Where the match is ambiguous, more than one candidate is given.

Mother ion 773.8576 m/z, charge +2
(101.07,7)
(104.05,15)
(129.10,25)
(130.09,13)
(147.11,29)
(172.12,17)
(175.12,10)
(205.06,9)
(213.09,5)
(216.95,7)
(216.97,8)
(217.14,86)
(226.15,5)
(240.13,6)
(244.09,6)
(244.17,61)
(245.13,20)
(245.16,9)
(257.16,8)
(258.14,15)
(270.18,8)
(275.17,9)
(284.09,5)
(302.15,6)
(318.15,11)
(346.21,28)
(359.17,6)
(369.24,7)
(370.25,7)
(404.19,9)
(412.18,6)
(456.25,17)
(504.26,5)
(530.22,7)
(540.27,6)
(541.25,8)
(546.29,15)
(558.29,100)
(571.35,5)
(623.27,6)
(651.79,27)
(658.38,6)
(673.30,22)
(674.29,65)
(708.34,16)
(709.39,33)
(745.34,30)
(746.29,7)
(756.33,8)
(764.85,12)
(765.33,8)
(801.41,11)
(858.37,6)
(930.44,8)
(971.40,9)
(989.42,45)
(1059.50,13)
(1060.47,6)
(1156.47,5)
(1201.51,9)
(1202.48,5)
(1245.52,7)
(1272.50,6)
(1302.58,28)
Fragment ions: y1 = 147.11; y2 = 275.17; y3 = 346.21; y5 = 558.29; y6 = 673.30; y7 = 801.41; y8 = 930.44; y9 = 1059.50; y12 = 1302.58; y12^2 = 651.79; y13^2 = 708.34; b2 = 245.13; b3 = 302.15; b4 = 359.17; b7 = 746.29; b9 = 989.42; b11 = 1201.51; y1-18 = 129.10; y1-17 = 130.09; y2-18 = 257.16; y2-17 = 258.14; y5-18 = 540.27; y5-17 = 541.25; b9-18 = 971.40; a2 = 217.14; p-18^2 = 764.85; p-17^2 = 765.33; internal DP = 213.09; internal PDAQ = 412.18; imm. Q = 101.07; imm. M = 104.05
Match: MLGGEEEKDPDAQK
Confidence: 99%
Theoretical neutral mass: 1545.6981 Da
Matched intensity: 59%
Backbone bonds with an ion: 12 of 13
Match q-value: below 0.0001
Protein match: Complexin-2 (CPLX2, Q6PUV4)
Protein's organism: Homo sapiens
Observed mass: 1545.701 Da
Order taken from the database: P10-D11

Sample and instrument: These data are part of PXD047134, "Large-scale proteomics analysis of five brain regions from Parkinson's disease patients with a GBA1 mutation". The sample originates from Homo sapiens. Sample details: material: brain tissue; clinical group: idiopathic Parkinson's disease. The enzyme used for digestion was trypsin. Acquisition details: instrument Q Exactive HF, fragmentation HCD.